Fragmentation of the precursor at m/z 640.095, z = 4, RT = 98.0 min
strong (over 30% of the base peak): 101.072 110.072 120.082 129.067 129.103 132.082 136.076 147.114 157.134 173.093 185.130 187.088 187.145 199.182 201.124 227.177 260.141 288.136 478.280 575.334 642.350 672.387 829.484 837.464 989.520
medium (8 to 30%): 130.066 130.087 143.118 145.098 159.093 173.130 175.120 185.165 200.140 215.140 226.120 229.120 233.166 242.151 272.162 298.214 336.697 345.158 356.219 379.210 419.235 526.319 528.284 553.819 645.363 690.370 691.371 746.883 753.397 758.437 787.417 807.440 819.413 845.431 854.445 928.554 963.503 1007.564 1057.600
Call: TIPQPPGYIVGTVNDAYVPPPPHK [good, 90%]
Elemental formula: C120H181N29O33 | Theoretical neutral mass: 2556.3377 Da | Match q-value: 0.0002 | Taxon: Candida albicans | Observed mass: 2556.351 Da | Order taken from the database: T1-I2, P3-Y8, I9-V18, P21-H23
Fragment ions: 101.07 [imm. Q], 110.07 [imm. H], 129.10 [y1-H2O], 130.09 [y1-NH3], 136.08 [imm. Y], 147.11 [y1], 187.15 [a2], 215.14 [b2], 336.70 [y6^2], 478.28 [y4], 528.28 [internal-PPGYI], 575.33 [y5], 672.39 [y6], 854.45 [b8]
Probably co-isolated: TWGIEIDEVSK (2+, m/z 638.83): 288.14 [b2], 345.16 [b3], 690.37 [y6], 819.41 [y7], 989.52 [y9]

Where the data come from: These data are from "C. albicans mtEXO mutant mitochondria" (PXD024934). Sample: Candida albicans. Recorded for this sample: material: isolated mitochondria; extract: FASP trypsin digest. Digestion enzyme: trypsin. Spectra were acquired by HCD fragmentation; the instrument was LTQ Orbitrap Elite.